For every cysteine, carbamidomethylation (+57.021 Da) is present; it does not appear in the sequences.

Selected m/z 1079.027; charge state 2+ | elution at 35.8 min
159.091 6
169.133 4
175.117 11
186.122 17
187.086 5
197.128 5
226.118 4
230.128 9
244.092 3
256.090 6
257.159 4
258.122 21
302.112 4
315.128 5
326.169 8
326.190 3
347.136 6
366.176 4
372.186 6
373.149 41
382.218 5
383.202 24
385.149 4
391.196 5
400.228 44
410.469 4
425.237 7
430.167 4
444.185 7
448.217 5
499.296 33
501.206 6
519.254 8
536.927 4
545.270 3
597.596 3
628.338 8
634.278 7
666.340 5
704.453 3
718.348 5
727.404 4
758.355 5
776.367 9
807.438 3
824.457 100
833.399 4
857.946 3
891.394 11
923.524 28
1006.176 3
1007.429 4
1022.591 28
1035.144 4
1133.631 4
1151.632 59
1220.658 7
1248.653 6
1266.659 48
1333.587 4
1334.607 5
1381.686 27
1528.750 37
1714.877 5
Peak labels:
- 175.12: y1 +R
- 400.23: y3 +PQ
- 499.30: y4 +V
- 628.34: y5 +E
- 727.40: y6 +V
- 824.46: y7 +P
- 923.52: y8 +V
- 1022.59: y9 +V
- 1151.63: y10 +E
- 1266.66: y11 +N(deam)
- 1381.69: y12 +D
- 1528.75: y13 +F
- 258.12: b2 +AW
- 373.15: b3 +D
- 444.19: b4 +A
- 501.21: b5 +G
- 776.37: b7 +KF
- 891.39: b8 +D
- 1333.59: b12
- 382.22: y3-H2O
- 383.20: y3-NH3
- 807.44: y7-NH3
- 1133.63: y10-H2O
- 1248.65: y11-H2O
- 758.36: b7-H2O
- 230.13: a2
- 169.13: internal-VP-CO
- 186.12: internal-GK
- 197.13: internal-VP
- 226.12: internal-PQ
- 244.09: internal-DAG
- 257.16: internal-AGK
- 302.11: internal-WD
- 326.17: internal-PVE
- 372.19: internal-DAGK
- 391.20: internal-KFD
- 425.24: internal-EVVP
- 430.17: internal-WDAG
- 448.22: internal-GKFD
- 159.09: Imm-W
First choice: AWDAGKFDN(deam)EVVPVEVPQR
Posterior probability: 99%
Theoretical neutral mass: 2156.0538 Da
Intensity explained: 86%
Backbone bonds with an ion: 16 of 18
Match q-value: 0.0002
Order not fixed by the main ion series: A1-W2, P17-Q18

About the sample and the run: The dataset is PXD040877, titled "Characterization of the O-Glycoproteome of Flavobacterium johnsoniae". The sample material stems from Flavobacterium johnsoniae UW101. Experimental condition: strain: UW101; material: soluble fraction; extract: SDS-PAGE gel bands, trypsin digest. The protein sample was treated with trypsin for digestion. MS used: Orbitrap Fusion Lumos.